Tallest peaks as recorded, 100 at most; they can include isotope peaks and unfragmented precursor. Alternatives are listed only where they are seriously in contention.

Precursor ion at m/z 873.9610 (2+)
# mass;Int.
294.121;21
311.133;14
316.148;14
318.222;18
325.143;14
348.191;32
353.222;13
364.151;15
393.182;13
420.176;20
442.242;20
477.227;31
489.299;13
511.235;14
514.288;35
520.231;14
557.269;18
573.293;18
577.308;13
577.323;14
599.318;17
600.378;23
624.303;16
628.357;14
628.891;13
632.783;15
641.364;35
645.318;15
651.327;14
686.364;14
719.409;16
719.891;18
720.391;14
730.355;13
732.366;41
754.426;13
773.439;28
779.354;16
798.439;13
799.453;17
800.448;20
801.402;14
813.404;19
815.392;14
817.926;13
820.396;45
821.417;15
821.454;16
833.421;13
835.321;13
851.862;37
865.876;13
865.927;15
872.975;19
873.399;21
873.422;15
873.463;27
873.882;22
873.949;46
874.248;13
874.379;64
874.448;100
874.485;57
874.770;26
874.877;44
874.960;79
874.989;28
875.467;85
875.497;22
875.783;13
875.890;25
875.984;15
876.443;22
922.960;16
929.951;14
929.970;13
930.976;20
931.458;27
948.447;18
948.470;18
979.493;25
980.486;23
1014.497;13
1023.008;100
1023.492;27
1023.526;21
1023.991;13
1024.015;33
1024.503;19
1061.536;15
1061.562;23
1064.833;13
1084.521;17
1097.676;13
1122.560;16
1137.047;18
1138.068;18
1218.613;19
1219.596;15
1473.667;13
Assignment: GLTVDSILQTDDATLGK (high)
Elemental formula: C74H127N19O29
Monoisotopic mass: 1745.9047 Da
Backbone bonds with an ion: 5 of 16
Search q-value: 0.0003
Protein match: Endonuclease III-like protein 1 (NTHL1, P78549)
Protein positions: 150-166
Species: Homo sapiens
Measured neutral mass: 1745.907 Da
Order not fixed by the main ion series: G1-S6, T10-D12, A13-K17
Matched peaks: b4-H2O = 353.222, y5 = 489.299, b6 = 573.293, b7 = 686.364, b8 = 799.453, y8 = 820.396, p++ = 873.949, y9 = 948.470, y10 = 1061.536

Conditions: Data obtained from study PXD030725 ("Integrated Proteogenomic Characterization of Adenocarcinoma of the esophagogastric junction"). The biological source of the sample is Homo sapiens. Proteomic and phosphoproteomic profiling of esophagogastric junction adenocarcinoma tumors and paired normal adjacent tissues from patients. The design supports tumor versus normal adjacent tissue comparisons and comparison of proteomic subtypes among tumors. The sample: material: esophagogastric junction tissue. Proteins were proteolysed with trypsin. Acquired on autoflex.